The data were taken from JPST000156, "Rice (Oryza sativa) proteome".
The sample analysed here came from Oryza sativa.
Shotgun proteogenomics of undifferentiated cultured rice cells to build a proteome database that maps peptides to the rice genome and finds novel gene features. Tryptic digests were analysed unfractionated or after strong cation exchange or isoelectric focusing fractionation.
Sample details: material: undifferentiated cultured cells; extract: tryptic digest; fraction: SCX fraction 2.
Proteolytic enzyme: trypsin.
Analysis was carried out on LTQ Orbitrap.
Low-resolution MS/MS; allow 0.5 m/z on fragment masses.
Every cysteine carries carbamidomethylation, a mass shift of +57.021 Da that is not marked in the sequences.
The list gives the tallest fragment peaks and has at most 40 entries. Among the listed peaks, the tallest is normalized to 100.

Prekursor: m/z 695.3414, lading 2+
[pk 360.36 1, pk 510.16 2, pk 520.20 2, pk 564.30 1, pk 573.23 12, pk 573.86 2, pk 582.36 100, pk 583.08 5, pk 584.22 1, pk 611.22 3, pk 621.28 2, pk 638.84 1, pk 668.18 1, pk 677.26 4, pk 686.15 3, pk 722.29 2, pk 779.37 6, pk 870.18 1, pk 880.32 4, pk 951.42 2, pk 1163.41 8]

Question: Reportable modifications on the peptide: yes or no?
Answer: No modifications to list.

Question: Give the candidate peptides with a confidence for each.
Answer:
1) LLPDATGTTCGQR 0.99

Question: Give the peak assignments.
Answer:
520.20: y4
573.23: y11-H2O++
582.36: y11++
611.22: b6
621.28: y5
686.15: precursor-H2O++
722.29: y6
779.37: y7
880.32: y8
951.42: y9
1163.41: y11